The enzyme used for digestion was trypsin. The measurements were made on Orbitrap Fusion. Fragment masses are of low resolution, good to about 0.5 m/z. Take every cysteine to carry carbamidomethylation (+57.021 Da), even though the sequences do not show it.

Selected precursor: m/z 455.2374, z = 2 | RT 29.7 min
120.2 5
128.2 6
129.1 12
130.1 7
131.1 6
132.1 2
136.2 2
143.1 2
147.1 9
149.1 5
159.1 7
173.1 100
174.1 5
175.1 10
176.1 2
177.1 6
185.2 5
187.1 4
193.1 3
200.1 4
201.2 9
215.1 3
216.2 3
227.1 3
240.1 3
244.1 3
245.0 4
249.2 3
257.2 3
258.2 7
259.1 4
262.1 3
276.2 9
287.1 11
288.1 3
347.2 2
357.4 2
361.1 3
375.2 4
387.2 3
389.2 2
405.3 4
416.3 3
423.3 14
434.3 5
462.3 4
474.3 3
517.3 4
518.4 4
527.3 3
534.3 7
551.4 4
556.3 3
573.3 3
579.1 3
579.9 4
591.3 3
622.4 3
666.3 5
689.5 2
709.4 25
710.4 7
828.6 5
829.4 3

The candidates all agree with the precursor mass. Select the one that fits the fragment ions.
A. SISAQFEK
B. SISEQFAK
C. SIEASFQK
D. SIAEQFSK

The peptide is SISAQFEK (A). b and y ion matches: 8 for A, 5 for B, 4 for C and 3 for D.

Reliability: firm
Peaks accounted for:
ion	m/z
a2	173.1
y6	709.4
y3	423.3
y1-H2O	129.1
y2	276.2
y1	147.1
b2	201.2
y2-H2O	258.2
y4-NH3	534.3
y6 isotope	710.4
immonium F	120.2
y3-H2O	405.3
y4	551.4
y5	622.4